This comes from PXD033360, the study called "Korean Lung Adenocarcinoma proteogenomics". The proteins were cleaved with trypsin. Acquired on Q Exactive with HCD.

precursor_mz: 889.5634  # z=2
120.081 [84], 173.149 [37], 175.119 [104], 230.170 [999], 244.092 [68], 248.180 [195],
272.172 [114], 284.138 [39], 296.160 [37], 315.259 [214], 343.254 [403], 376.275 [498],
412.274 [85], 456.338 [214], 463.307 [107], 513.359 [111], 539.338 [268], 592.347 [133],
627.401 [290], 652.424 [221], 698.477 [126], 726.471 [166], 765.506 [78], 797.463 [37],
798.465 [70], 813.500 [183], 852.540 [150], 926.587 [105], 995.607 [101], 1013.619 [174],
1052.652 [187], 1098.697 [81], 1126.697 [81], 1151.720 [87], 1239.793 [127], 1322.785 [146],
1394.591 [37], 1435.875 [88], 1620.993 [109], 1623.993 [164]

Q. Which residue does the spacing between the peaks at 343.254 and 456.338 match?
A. The step is 113.084; leucine or isoleucine (L/I) has residue mass 113.084 and matches it.

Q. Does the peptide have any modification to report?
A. Yes - a TMT 6/10/11-plex tag on the N-terminus and a TMT 6/10/11-plex tag on K12.

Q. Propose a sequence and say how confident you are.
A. (+229.16)-LLGNVSLSLLYK(+229.16) - 99%

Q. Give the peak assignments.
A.
  230.170 cleaved tag
  315.259 a1
  343.254 b1
  376.275 y1
  456.338 b2
  513.359 b3
  539.338 y2
  627.401 b4
  652.424 y3
  698.477 a5
  726.471 b5
  765.506 y4
  813.500 b6
  852.540 y5
  926.587 b7
  995.607 b8-18
  1013.619 b8
  1052.652 y7
  1126.697 b9
  1151.720 y8
  1239.793 b10
  1322.785 y10
  1435.875 y11